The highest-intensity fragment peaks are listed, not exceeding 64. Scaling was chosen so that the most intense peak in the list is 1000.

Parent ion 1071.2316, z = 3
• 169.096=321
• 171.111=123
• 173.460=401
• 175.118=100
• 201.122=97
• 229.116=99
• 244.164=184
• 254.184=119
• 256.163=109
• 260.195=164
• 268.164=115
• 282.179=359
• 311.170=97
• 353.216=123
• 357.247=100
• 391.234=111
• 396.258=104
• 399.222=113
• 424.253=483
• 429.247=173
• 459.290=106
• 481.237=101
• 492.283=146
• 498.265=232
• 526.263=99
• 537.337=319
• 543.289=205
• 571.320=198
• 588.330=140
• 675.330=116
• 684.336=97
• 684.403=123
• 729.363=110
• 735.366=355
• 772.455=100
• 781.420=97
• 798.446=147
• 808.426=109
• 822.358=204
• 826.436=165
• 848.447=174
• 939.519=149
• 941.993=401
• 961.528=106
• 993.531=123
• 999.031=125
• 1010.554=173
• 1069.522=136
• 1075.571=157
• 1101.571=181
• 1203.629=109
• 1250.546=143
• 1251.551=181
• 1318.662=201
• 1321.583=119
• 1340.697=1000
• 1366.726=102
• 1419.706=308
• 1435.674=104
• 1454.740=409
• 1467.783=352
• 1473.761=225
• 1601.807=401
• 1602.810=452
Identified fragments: [(260.20, "y2"), (391.23, "y3"), (492.28, "y4"), (735.37, "y6"), (848.45, "y7"), (961.53, "y8"), (1075.57, "y9"), (1203.63, "y10"), (1318.66, "y11"), (1419.71, "y12"), (171.11, "b2"), (498.27, "b5"), (826.44, "b8"), (939.52, "b9"), (1010.55, "b10"), (481.24, "b5-NH3"), (808.43, "b8-H2O"), (993.53, "b10-NH3"), (798.45, "a8"), (268.16, "internal-PAV"), (282.18, "internal-IAP"), (353.22, "internal-IAPA")]
Putative IDs:
1. AVNNVNTIIAPAVIGMDVTDQNLIDQTMLK (confident, 99%)
Modifications: none; Elemental formula: C138H235N37O46S2; Calculated mass: 3210.6628 Da; Precursor mass error: +3.2 ppm; Matched intensity: 30%; Bond coverage: 15 of 29; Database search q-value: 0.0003; Observed mass: 3210.673 Da; Order not fixed by the main ion series: A1-V2, N3-V5, N6-I8, P11-V18, D25-Q26, L29-K30

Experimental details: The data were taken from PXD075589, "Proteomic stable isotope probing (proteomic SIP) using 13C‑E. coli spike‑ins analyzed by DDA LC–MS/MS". Sample conditions: organism: mouse gut microbiome with Escherichia coli spike-in; material: feces peptides spiked with E. coli peptides; treatment: 13C-labeled E. coli peptide spike-in; dose: 50 atom% 13C. The digestion used trypsin. Spectra from Orbitrap Fusion, fragmentation method HCD.